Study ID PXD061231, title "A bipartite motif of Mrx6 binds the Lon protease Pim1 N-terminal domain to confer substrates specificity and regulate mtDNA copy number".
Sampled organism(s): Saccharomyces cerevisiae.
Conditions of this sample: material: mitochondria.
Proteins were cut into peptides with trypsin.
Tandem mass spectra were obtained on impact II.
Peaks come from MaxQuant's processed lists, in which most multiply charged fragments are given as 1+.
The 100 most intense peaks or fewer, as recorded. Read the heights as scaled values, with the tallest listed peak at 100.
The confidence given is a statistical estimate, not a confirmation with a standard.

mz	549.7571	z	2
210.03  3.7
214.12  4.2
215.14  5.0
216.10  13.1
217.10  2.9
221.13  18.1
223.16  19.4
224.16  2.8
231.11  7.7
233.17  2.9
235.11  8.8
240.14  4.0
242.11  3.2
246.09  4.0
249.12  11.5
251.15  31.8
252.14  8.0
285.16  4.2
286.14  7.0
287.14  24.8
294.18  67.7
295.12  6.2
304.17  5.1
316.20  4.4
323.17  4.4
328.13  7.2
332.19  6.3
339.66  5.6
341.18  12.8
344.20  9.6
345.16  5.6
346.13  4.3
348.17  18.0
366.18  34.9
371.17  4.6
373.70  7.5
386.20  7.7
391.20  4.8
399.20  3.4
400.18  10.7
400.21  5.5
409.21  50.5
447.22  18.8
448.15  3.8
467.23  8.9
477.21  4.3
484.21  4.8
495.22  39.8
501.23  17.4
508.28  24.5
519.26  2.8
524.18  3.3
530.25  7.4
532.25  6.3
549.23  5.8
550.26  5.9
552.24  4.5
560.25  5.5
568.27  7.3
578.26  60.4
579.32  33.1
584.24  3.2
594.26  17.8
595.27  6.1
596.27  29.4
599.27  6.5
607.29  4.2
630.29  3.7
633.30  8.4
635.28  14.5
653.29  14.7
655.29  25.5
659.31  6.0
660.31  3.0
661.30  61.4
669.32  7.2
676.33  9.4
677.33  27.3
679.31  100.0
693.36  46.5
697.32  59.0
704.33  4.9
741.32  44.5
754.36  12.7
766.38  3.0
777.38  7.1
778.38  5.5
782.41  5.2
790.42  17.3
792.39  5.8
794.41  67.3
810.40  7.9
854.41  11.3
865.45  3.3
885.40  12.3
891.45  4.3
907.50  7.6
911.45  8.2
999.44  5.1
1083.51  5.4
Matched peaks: 655.29 is y5; 754.36 is y6 +V; 885.40 is y7 +M; 999.44 is y8 +N; 214.12 is b2 +VN; 345.16 is b3 +M; 328.13 is b3-NH3
Match: VNMVMDSFR - highly likely, 90%
Modified residues: none; Calculated mass: 1097.4998 Da; Error: -0.1 ppm; Share of listed intensity explained: 5%; Bonds covered: 4 of 8; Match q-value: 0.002; Source protein: Acyl-coenzyme A oxidase (POX1, P13711); Taxon: Saccharomyces cerevisiae; Measured neutral mass: 1097.500 Da; Order not shown by the fragments: M5-R9